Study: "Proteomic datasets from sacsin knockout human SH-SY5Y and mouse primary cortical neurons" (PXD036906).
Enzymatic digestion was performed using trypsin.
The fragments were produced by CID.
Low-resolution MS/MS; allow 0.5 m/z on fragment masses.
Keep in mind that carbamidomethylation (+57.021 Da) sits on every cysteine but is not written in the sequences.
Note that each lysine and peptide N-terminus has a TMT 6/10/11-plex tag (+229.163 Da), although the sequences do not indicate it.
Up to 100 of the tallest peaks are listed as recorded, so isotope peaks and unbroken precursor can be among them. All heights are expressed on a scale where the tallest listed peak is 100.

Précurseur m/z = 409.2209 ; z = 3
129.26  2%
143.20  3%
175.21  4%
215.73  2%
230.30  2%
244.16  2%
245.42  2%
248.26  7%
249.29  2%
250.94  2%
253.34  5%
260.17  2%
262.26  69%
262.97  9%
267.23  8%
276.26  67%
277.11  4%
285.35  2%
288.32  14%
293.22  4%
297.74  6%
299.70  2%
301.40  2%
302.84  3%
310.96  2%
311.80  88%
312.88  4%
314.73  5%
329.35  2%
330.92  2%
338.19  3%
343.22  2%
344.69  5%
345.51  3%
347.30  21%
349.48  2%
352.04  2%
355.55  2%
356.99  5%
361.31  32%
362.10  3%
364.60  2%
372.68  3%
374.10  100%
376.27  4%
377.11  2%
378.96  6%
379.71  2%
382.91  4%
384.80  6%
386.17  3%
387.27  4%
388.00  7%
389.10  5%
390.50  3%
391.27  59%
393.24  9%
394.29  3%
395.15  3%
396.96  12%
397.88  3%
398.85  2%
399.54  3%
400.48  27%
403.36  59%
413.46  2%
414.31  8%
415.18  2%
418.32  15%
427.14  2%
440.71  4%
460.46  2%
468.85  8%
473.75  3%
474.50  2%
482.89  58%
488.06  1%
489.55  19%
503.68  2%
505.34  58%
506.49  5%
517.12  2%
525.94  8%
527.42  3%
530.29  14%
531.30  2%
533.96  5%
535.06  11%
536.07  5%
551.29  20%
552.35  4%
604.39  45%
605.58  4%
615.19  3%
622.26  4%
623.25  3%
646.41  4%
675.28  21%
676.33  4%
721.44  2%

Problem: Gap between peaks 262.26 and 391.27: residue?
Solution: The gap amounts to 129.01; the matching residue is glutamate (E) at residue mass 129.04.

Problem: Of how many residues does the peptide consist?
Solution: 9 residues.

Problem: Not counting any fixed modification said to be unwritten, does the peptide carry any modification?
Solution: No, nothing to report.

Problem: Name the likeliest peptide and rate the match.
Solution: PSHAVNESR
Conf.: 0.99
Also possible: none

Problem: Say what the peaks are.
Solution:
175.21	y1
262.26	y2
276.26	b3++
311.80	b4++
361.31	b5++
391.27	y3
403.36	prec-H2O+++
414.31	b2
415.18	b2 iso1
418.32	b6++
482.89	b7++
505.34	y4
506.49	y4 iso1
551.29	b3
552.35	b3 iso1
604.39	y5
605.58	y5 iso1
675.28	y6
676.33	y6 iso1

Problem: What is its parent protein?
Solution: N-terminal EF-hand calcium-binding protein 2 (Necab2, Q91ZP9), residues 208 to 216.